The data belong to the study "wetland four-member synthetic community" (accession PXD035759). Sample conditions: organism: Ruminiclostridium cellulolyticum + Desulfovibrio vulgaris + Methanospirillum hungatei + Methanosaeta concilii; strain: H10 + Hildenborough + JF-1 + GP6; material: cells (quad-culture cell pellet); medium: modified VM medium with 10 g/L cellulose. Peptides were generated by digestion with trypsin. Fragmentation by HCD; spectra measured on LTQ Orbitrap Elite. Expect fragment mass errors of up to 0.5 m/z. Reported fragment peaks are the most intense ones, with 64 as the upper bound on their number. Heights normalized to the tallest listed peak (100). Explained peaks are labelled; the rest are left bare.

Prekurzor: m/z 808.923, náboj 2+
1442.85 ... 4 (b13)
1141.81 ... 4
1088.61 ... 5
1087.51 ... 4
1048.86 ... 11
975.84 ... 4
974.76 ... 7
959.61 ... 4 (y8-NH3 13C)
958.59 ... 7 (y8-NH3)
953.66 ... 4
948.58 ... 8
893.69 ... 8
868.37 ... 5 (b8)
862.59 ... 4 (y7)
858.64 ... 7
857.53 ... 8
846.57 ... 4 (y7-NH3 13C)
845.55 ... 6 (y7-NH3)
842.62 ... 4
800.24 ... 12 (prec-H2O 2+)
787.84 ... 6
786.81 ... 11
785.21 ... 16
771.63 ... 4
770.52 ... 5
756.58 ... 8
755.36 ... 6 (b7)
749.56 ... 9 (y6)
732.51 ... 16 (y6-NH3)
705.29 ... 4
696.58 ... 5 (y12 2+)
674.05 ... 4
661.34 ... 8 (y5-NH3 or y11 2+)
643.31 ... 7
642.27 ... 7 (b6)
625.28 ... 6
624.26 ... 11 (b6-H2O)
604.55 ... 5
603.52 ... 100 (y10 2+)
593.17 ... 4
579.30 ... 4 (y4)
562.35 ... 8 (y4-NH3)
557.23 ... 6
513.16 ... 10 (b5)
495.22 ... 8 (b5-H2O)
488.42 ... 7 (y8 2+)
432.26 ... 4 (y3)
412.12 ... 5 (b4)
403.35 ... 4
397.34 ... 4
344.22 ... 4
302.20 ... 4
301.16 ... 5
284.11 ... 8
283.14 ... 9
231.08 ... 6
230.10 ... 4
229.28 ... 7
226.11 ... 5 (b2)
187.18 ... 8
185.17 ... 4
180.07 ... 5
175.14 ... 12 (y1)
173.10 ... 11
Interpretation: (-17.03)-QNADTELIAVFTRR (prob. 99%)
Modifications: cyclisation to pyroglutamate on the N-terminus | Molecular formula: C70H113N21O23 | Explained intensity: 53% | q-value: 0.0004 | Organism: Ruminiclostridium cellulolyticum | Measured neutral mass: 1615.831 Da